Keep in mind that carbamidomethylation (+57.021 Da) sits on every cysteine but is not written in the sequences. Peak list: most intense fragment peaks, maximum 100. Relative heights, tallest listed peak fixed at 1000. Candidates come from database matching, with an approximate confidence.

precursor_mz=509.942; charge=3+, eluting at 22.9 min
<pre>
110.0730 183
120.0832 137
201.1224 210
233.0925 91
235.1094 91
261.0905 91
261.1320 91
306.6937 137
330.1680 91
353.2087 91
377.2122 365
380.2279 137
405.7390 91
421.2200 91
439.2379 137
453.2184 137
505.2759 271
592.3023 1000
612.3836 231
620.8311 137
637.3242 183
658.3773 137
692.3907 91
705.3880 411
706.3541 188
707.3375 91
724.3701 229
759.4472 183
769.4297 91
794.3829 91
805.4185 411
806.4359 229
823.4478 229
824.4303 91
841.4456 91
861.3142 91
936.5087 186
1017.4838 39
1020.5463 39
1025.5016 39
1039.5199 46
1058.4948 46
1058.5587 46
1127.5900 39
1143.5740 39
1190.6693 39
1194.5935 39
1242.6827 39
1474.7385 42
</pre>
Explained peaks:
110.0730: imm(H)
201.1224: b2
377.2122: y3
505.2759: y4
592.3023: y5
637.3242: b6
705.3880: y6
706.3541: b7-H2O
724.3701: b7
805.4185: b8-H2O
936.5087: b9
Best candidate: SIHDALSVLSQTTR
Match confidence: 90%
Could also be: SLHDALSVLSQTTR, 10%
Molecular formula: C64H110N20O23
Explained intensity: 50%
Cleavages seen: 7 of 13
Residues the ladder does not order: S1-I2, H3-L6, T12-R14

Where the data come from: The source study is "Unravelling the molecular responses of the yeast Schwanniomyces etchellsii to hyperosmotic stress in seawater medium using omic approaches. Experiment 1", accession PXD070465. Proteolytic enzyme: trypsin. The instrument used was TripleTOF 6600+.